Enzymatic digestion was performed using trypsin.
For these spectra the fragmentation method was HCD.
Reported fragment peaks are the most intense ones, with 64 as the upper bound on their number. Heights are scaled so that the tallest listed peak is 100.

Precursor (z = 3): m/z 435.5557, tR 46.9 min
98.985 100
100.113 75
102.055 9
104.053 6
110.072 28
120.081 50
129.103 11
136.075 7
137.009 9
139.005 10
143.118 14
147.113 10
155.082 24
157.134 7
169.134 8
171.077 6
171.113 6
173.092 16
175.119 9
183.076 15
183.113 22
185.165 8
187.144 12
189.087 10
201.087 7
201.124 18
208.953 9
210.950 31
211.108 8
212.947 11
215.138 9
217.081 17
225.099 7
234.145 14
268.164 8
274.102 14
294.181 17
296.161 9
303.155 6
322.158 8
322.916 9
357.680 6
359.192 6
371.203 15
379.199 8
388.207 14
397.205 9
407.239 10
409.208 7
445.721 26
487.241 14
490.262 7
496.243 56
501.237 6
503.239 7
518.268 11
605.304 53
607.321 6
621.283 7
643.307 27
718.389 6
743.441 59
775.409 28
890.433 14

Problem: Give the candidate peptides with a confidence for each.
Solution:
* EALTN[Deamidated]GLSFHSK [confident]

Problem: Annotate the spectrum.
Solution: 102.055 (a1), 110.072 (immonium H), 120.081 (immonium F), 129.103 (y1-H2O), 147.113 (y1), 173.092 (a2), 183.076 (b2-H2O), 201.087 (b2), 234.145 (y2), 274.102 (int(TN[Deamidated]G)), 296.161 (b3-H2O), 303.155 (y5++), 371.203 (y3), 379.199 (y7-H2O++), 388.207 (y7++), 397.205 (b4-H2O), 445.721 (y8++), 487.241 (y9-H2O++), 496.243 (y9++), 518.268 (y4), 605.304 (y5), 718.389 (y6), 775.409 (y7), 890.433 (y8)